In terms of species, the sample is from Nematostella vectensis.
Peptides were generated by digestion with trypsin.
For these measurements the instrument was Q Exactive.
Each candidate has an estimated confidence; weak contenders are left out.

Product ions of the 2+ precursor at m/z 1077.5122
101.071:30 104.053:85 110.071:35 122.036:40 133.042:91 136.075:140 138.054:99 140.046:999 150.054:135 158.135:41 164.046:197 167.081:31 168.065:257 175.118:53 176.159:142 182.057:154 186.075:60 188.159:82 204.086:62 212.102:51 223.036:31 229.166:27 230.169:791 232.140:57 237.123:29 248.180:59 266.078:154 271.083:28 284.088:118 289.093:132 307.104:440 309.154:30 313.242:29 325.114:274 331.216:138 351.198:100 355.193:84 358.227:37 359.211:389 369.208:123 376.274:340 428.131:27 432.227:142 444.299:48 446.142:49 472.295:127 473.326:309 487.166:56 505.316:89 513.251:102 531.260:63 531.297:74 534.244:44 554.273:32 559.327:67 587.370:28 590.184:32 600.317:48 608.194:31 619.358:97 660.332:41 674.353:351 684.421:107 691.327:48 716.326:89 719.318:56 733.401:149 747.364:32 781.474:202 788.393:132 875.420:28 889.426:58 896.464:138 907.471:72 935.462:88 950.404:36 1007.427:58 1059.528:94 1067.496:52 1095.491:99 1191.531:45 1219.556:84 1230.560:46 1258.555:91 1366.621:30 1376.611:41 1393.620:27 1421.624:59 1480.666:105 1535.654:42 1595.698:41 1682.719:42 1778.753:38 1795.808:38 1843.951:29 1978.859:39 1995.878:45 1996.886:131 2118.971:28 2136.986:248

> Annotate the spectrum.
230.169	tag ion
359.211	b1
674.353	b4
376.274	y1
733.401	y4
136.075	Imm-Y
331.216	a1
896.464	y5
788.393	b5
472.295	b2
1480.666	y9
1095.491	b7
619.358	y3
1059.528	y6
1258.555	b8
133.042	Imm-C(cam)
505.316	y2
935.462	b6
1219.556	y7
907.471	a6
559.327	b3
1421.624	b9
487.166	internal-C[+57.0215]YY
1067.496	a7
444.299	a2
1230.560	a8
1682.719	y11
1535.654	b10
1595.698	y10
1778.753	b12
1795.808	y12
1366.621	y8
1393.620	a9

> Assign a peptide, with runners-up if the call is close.
[+229.1629]-ELSDNFC[+57.0215]YYNNEK[+229.1629] 99%

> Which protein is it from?
Deoxyribodipyrimidine photo-lyase (NEMVEDRAFT_v1g163561, A7RWM4), residues 225 to 237 (other genes whose proteins hold it: 1).